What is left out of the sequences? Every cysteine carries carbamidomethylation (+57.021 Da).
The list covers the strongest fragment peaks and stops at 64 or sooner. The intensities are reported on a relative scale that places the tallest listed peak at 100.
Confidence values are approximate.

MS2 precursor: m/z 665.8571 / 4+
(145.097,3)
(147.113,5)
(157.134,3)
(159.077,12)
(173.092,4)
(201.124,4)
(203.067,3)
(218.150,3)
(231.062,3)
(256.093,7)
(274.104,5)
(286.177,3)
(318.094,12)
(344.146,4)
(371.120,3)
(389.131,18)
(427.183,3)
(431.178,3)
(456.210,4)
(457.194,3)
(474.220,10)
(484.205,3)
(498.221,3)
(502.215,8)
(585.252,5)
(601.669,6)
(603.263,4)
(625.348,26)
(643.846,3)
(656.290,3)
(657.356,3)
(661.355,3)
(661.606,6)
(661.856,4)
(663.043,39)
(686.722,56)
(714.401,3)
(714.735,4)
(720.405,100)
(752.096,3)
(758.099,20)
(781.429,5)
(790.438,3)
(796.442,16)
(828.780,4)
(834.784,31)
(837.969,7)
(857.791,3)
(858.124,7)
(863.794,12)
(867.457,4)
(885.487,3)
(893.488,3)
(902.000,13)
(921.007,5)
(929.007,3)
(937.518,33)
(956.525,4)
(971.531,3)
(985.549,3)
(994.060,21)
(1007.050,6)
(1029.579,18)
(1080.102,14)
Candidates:
* ASDDLTALAQIMTIRGSRETIQAAK (almost certain)
Mods: none; Calculated monoisotopic mass: 2659.3963 Da; Bond coverage: 14 of 24; Precursor neutral mass: 2659.399 Da; Residues whose order the peaks leave open: M12-Q22
Peak labels: 147.113 -> y1 | 218.150 -> y2 | 145.097 -> y3^2 | 781.429 -> y14^2 | 837.969 -> y15^2 | 902.000 -> y16^2 | 601.669 -> y16^3 | 937.518 -> y17^2 | 625.348 -> y17^3 | 994.060 -> y18^2 | 663.043 -> y18^3 | 1029.579 -> y19^2 | 686.722 -> y19^3 | 1080.102 -> y20^2 | 720.405 -> y20^3 | 758.099 -> y21^3 | 796.442 -> y22^3 | 834.784 -> y23^3 | 863.794 -> y24^3 | 159.077 -> b2 | 274.104 -> b3 | 389.131 -> b4 | 502.215 -> b5 | 603.263 -> b6 | 201.124 -> y2-NH3 | 985.549 -> y9-H2O | 893.488 -> y16-NH3^2 | 929.007 -> y17-NH3^2 | 256.093 -> b3-H2O | 371.120 -> b4-H2O | 484.205 -> b5-H2O | 585.252 -> b6-H2O | 656.290 -> b7-H2O | 474.220 -> a5 | 661.355 -> parent-H2O^4 | 661.606 -> parent-NH3^4 | 173.092 -> int TA | 203.067 -> int SD | 231.062 -> int DD | 286.177 -> int LTA | 318.094 -> int SDD | 344.146 -> int DDL | 431.178 -> int SDDL | 661.856 -> parent-NH3^4 iso1

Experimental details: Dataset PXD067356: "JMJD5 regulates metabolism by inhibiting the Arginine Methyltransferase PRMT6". The study covers Homo sapiens and Mus musculus. Sample details: genotype: JMJD5 catalytically dead mutant. enzyme=trypsin. For these measurements the instrument was Orbitrap Fusion Lumos and fragmentation was done by HCD.